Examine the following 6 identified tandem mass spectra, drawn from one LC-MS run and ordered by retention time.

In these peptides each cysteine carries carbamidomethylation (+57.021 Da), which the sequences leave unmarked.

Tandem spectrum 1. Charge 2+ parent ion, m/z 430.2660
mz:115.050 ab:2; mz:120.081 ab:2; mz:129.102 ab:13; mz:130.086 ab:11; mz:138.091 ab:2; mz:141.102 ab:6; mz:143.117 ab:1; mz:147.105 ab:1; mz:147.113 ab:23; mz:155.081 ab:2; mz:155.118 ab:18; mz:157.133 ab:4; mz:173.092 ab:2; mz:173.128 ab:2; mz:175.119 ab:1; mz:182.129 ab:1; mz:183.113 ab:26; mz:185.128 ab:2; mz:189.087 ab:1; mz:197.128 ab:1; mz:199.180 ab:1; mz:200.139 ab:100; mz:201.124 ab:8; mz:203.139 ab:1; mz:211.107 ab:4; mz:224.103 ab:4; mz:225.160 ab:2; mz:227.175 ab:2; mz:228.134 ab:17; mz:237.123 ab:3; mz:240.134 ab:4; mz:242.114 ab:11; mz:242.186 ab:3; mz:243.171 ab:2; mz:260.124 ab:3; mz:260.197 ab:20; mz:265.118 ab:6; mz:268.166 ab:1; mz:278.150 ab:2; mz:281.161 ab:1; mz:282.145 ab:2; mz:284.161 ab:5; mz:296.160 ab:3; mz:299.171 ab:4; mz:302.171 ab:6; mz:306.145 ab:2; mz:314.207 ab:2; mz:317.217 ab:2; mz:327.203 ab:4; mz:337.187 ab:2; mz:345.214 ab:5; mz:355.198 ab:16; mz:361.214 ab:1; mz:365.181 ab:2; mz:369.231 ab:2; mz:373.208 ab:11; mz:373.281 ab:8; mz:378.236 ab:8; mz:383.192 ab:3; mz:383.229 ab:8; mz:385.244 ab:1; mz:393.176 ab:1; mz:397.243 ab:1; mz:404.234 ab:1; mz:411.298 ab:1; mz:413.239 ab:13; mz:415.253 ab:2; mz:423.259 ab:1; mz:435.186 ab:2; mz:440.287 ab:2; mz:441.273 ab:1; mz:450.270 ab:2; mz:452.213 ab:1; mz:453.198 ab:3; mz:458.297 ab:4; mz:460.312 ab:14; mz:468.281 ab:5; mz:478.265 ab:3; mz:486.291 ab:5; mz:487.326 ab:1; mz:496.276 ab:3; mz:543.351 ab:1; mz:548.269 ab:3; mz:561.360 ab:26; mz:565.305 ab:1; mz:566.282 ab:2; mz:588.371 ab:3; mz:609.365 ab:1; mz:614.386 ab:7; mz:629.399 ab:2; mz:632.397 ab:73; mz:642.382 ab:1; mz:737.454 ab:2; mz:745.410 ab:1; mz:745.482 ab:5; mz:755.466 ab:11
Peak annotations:
129.102	y1-H2O
130.086	y1-NH3
147.113	y1
155.081	internal-AT-H2O
157.133	internal-LA-CO
173.092	internal-AT
173.128	internal-SL-CO
183.113	internal-SL-H2O
185.128	internal-LA
189.087	internal-TS
199.180	internal-LL-CO
200.139	a2
201.124	internal-SL
211.107	b2-NH3
227.175	internal-LL
228.134	b2
242.114	internal-ATS-H2O
242.186	y2-H2O
243.171	y2-NH3
260.124	internal-ATS
260.197	y2
281.161	b3-H2O
282.145	b3-NH3
284.161	internal-TSL-H2O
299.171	b3
302.171	internal-TSL
314.207	internal-SLL
373.208	internal-LATS
373.281	y3
383.192	b4-NH3
415.253	internal-TSLL
460.312	y4
543.351	y5-H2O
561.360	y5
614.386	y6-H2O
632.397	y6
745.482	y7
Putative peptide: NLATSLLK
Probability correct: 0.99

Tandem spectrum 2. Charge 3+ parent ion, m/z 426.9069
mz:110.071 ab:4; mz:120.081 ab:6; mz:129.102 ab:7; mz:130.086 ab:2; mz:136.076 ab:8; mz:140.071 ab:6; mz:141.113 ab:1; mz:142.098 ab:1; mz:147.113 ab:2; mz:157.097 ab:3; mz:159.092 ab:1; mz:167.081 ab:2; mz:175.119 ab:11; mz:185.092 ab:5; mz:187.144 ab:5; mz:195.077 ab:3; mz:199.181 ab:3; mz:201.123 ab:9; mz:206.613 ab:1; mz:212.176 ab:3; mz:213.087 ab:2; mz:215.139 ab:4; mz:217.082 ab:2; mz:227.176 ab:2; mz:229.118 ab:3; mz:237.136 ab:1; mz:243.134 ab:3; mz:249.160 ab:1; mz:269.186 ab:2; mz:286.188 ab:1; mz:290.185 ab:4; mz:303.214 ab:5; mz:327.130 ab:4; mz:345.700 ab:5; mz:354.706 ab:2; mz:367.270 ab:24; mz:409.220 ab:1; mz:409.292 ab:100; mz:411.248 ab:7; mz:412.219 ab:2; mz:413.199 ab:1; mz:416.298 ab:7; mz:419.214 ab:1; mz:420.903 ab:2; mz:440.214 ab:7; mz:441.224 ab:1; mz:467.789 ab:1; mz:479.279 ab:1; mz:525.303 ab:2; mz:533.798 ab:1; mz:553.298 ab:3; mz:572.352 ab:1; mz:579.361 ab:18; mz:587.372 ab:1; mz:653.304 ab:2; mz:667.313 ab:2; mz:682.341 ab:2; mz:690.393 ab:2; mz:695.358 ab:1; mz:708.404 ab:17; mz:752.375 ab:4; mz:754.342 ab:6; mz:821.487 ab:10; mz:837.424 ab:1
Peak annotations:
136.076	imm Y
175.119	y1
213.087	b2-NH3
286.188	y2-NH3
290.185	y4 2+
303.214	y2
327.130	b3-H2O
345.700	y5-H2O 2+
354.706	y5 2+
411.248	y6 2+
416.298	y3
420.903	parent-H2O 3+
440.214	b4-H2O
467.789	y7 2+
525.303	y8 2+
553.298	b5-H2O
579.361	y4
682.341	b6-H2O
690.393	y5-H2O
708.404	y5
821.487	y6
Putative peptide: QTDILEYIKR
Probability correct: 0.99

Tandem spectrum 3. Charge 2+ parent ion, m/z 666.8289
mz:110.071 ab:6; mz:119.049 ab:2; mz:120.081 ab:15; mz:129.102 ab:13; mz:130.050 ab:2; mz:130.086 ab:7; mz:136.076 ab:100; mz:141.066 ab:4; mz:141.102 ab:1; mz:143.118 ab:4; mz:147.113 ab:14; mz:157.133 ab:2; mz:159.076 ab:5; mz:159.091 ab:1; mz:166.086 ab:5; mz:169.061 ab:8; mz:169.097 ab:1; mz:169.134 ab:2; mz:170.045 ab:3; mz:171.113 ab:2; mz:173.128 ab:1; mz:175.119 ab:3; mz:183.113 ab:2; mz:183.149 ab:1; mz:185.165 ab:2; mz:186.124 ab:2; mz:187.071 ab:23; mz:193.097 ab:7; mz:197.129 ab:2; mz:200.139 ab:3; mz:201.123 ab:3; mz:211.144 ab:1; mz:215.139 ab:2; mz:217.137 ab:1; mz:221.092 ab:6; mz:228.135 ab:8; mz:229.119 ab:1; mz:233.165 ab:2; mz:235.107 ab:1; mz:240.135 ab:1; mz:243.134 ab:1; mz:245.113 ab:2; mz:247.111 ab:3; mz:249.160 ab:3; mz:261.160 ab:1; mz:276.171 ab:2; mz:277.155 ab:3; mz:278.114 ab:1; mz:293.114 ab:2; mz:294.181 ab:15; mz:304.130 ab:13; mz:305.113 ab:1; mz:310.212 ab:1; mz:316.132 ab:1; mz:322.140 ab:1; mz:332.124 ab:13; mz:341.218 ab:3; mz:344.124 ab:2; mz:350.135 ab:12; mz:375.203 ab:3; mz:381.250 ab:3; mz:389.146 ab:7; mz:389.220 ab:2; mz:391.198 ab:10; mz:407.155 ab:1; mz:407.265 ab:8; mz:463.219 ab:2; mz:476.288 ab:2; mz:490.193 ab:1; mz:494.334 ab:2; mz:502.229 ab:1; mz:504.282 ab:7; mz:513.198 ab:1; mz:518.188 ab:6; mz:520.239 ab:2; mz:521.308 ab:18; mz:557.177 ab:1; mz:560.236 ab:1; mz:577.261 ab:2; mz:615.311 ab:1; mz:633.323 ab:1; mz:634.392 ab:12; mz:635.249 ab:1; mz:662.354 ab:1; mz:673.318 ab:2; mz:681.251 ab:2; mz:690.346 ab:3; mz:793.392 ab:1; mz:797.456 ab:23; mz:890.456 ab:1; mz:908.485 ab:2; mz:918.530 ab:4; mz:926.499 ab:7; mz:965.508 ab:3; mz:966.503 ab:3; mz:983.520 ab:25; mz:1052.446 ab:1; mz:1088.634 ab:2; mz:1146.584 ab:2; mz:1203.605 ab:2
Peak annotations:
120.081	imm F
129.102	y1-H2O
130.086	y1-NH3
136.076	imm Y
147.113	y1
159.076	a2
169.061	b2-H2O
187.071	b2
193.097	internal-GY-CO
200.139	internal-IN-CO
221.092	internal-GY
228.135	internal-IN
233.165	internal-LF-CO
261.160	internal-LF
276.171	y2-H2O
277.155	y2-NH3
278.114	internal-GYG
293.114	internal-EY
294.181	y2
322.140	a3
332.124	b3-H2O
341.218	internal-INL
350.135	b3
375.203	internal-NLF
389.146	b4-H2O
391.198	internal-YIN
407.155	b4
407.265	y3
463.219	internal-GEYI
504.282	y4-NH3
513.198	internal-YGEY
518.188	b5-H2O
520.239	internal-EYIN
521.308	y4
634.392	y5
681.251	b6-H2O
797.456	y6
908.485	y7-H2O
926.499	y7
965.508	y8-H2O
966.503	y8-H2O isotope
983.520	y8
1146.584	y9
1203.605	y10
Putative peptide: EGYGEYINLFK
Probability correct: 0.99

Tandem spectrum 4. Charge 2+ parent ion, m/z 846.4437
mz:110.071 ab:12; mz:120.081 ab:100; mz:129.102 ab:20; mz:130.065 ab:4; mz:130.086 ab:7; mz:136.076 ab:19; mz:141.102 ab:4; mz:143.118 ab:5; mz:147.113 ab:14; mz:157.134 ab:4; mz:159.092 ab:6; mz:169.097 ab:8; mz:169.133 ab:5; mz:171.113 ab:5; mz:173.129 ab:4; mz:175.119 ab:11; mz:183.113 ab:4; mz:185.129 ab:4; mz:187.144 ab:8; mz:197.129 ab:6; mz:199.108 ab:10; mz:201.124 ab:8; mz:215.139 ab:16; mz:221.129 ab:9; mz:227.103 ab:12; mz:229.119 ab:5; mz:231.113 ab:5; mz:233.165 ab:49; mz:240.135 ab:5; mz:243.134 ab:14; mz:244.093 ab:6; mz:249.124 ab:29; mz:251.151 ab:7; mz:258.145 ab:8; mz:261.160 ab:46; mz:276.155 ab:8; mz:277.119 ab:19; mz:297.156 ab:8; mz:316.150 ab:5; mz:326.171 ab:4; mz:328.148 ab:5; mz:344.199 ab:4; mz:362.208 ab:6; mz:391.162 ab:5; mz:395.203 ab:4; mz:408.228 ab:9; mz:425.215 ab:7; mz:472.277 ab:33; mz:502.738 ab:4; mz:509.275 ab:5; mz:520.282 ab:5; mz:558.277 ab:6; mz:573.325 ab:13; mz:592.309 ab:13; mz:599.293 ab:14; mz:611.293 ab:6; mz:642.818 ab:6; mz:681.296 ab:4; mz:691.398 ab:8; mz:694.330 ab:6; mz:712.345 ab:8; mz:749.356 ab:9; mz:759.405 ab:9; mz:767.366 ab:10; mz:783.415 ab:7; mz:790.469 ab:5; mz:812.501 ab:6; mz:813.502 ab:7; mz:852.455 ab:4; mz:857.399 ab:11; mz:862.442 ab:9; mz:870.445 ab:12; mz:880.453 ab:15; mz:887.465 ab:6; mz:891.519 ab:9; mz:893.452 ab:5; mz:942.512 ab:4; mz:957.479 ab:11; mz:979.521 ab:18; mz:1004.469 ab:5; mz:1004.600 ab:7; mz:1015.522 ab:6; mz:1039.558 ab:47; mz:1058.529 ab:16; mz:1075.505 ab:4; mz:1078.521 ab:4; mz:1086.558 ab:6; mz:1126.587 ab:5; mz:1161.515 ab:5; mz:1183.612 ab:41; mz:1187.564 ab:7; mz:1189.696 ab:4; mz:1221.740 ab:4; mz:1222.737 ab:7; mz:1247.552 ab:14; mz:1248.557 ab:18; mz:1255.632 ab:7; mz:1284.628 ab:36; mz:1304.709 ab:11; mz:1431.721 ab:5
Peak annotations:
120.081	imm F
129.102	y1-H2O
130.086	y1-NH3
147.113	y1
159.092	imm W
233.165	a2
258.145	y2-H2O
261.160	b2
276.155	y2
297.156	internal-PAQ
326.171	internal-PVE
344.199	internal-LFT-H2O
362.208	internal-LFT
408.228	b3
425.215	internal-PAQQ
472.277	y4
509.275	b4
573.325	y5
592.309	y10 2+
611.293	internal-PAQQW
712.345	internal-PAQQWT
759.405	y6
887.465	y7
1015.522	y8
1086.558	y9
1183.612	y10
1431.721	y12
Putative peptide: FLFTPAQQWTPVEK
Probability correct: 0.99

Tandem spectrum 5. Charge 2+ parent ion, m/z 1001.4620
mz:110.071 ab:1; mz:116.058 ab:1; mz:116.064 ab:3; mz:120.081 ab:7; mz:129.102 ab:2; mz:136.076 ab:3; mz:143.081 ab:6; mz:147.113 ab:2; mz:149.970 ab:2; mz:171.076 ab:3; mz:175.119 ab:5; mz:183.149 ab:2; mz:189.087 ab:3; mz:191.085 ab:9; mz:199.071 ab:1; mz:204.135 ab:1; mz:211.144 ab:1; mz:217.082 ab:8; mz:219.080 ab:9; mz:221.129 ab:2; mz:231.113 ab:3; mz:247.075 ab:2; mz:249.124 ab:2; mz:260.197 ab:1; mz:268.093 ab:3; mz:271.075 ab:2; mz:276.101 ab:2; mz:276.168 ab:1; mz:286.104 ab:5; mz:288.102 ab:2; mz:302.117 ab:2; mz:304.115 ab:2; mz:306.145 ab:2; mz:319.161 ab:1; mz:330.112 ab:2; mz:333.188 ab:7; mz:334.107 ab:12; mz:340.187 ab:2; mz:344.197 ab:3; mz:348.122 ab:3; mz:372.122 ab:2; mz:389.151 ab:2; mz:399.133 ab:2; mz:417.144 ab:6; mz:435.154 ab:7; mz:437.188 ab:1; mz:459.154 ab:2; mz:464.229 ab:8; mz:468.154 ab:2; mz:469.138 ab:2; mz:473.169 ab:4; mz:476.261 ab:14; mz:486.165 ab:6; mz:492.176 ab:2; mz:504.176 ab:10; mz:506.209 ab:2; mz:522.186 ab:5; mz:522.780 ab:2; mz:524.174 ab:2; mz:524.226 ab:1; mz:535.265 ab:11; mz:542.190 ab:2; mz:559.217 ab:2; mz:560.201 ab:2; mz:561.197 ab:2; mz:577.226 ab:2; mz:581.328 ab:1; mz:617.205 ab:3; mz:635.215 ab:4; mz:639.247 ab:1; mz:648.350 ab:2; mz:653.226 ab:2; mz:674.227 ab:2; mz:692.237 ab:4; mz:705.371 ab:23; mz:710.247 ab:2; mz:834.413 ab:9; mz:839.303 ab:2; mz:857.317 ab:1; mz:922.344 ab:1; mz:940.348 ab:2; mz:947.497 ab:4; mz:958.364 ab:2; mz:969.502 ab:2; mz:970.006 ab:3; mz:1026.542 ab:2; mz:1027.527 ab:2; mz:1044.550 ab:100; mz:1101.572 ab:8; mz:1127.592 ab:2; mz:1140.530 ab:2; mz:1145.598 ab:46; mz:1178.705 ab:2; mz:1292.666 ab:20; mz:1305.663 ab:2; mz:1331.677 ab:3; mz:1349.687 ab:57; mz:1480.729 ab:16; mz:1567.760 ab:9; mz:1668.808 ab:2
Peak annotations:
120.081	imm F
171.076	internal-TS-H2O
175.119	y1
183.149	internal-PL-CO
189.087	internal-TS
191.085	a2
199.071	internal-DT-H2O
211.144	internal-PL
217.082	internal-DT
219.080	b2
221.129	internal-FT-CO
231.113	internal-FT-H2O
247.075	internal-MD
249.124	internal-FT
276.101	internal-SMG
276.168	y2
286.104	internal-DTS-H2O
304.115	internal-DTS
306.145	internal-GFT
330.112	internal-MDT-H2O
333.188	y3
334.107	b3
340.187	internal-PLE
348.122	internal-MDT
417.144	b4-H2O
435.154	b4
437.188	internal-MGFT
464.229	y4
504.176	b5-H2O
522.186	b5
522.780	y10 2+
535.265	y5
581.328	internal-PLEGLA
635.215	b6-H2O
648.350	y6
653.226	b6
692.237	b7-H2O
705.371	y7
710.247	b7
834.413	y8
839.303	b8-H2O
857.317	b8
940.348	b9-H2O
947.497	y9
958.364	b9
1026.542	y10-H2O
1027.527	y10-NH3
1044.550	y10
1127.592	y11-H2O
1145.598	y11
1292.666	y12
1331.677	y13-H2O
1349.687	y13
1480.729	y14
1567.760	y15
1668.808	y16
Putative peptide: SMDTSMGFTPLEGLAMGTR
Probability correct: 0.99

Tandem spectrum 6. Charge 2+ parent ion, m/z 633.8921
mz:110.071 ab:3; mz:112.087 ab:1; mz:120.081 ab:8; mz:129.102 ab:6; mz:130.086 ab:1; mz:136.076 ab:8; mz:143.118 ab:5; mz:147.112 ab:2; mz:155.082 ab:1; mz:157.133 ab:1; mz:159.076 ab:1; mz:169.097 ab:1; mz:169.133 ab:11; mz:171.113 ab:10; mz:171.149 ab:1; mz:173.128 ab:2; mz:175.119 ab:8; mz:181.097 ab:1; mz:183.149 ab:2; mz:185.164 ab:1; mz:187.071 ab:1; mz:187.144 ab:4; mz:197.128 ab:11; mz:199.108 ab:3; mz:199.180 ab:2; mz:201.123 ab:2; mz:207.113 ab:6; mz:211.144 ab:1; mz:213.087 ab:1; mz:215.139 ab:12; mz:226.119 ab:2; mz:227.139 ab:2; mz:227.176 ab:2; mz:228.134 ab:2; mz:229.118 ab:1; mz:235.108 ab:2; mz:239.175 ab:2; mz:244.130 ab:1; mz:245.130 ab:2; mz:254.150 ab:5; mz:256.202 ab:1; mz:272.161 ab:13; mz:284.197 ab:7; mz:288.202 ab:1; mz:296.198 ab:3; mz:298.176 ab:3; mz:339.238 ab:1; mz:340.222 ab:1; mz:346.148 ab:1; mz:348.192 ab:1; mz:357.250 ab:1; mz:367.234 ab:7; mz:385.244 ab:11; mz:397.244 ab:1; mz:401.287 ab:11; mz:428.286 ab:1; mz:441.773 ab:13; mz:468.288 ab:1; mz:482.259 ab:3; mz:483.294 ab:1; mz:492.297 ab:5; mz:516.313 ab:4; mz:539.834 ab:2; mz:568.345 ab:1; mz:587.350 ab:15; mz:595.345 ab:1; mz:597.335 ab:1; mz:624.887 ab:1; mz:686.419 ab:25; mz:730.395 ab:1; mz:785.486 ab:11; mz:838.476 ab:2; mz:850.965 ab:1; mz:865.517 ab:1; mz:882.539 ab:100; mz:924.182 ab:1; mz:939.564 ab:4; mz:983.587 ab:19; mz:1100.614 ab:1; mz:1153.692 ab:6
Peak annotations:
112.087	imm R-NH3
143.118	a2
159.076	internal-AD-CO
169.133	internal-PV-CO
171.113	b2
175.119	y1
181.097	internal-TP-H2O
187.071	internal-AD
187.144	internal-IT-CO
197.128	internal-PV
199.108	internal-TP
199.180	internal-IL-CO
201.123	internal-DI-CO
215.139	internal-IT
227.176	internal-IL
229.118	internal-DI
254.150	internal-GIT-H2O
256.202	a3
272.161	internal-GIT
284.197	b3
288.202	y2
296.198	internal-PVV
298.176	internal-TPV
357.250	a4
367.234	b4-H2O
385.244	b4
397.244	internal-TPVV
401.287	y3
441.773	y8 2+
482.259	internal-PVVAD
483.294	y9-H2O 2+
492.297	y9 2+
516.313	y4
539.834	y10-H2O 2+
568.345	y11-H2O 2+
587.350	y5
595.345	internal-PVVADI
624.887	parent-H2O 2+
686.419	y6
785.486	y7
865.517	y8-NH3
882.539	y8
983.587	y9
1153.692	y11
Putative peptide: LGITPVVADILR
Probability correct: 0.99

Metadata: The protease here was trypsin. Which instrument and fragmentation? Orbitrap Exploris 480 and HCD.